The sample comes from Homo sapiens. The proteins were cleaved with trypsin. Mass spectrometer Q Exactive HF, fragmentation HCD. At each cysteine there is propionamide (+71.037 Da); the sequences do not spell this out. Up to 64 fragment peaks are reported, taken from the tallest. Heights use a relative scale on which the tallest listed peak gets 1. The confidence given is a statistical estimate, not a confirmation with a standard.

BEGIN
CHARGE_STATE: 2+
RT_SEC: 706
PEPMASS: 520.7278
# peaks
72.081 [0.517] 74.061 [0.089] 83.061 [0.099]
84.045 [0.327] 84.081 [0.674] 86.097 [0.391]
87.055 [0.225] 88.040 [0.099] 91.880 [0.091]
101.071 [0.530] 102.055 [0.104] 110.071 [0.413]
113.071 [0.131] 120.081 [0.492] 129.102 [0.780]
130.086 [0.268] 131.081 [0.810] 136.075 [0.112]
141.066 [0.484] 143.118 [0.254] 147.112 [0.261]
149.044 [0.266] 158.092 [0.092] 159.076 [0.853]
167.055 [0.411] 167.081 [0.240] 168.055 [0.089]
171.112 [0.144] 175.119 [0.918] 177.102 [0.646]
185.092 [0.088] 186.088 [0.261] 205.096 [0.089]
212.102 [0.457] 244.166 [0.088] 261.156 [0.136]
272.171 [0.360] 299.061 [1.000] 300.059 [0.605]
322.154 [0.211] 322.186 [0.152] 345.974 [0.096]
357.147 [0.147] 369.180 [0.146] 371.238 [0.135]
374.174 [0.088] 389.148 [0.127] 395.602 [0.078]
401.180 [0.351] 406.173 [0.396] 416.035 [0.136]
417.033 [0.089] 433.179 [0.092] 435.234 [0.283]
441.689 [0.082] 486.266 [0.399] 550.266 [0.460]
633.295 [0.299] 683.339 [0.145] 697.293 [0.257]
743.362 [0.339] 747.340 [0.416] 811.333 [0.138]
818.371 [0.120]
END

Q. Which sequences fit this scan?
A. ASANM[Oxidation]DLM[Oxidation]R
Probability: 0.99

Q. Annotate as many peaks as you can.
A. 175.12 is y_1, 322.15 is y_2, 435.23 is y_3, 550.27 is y_4, 697.29 is y_5, 811.33 is y_6, 406.17 is y_6 2+, 441.69 is y_7 2+, 159.08 is b_2, 158.09 is y_1-NH3, 371.24 is y_3-CH4SO, 486.27 is y_4-CH4SO, 633.30 is y_5-CH4SO, 747.34 is y_6-CH4SO, 374.17 is y_6-CH4SO 2+, 433.18 is y_7-NH3 2+, 141.07 is b_2-H2O, 212.10 is b_3-H2O, 131.08 is a_2, 86.10 is imm(L/I), 87.06 is imm(N), 88.04 is imm(D)

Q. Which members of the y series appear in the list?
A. y1, y2, y3, y4, y5, y6 and y7.

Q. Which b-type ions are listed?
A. b2.

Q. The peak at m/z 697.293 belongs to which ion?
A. The peak at m/z 697.293 belongs to y_5, i.e. the last 5 residues (MDLMR), charge 1+.

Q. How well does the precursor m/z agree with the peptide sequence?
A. Error in ppm: -1.6 (calculated m/z 520.7286).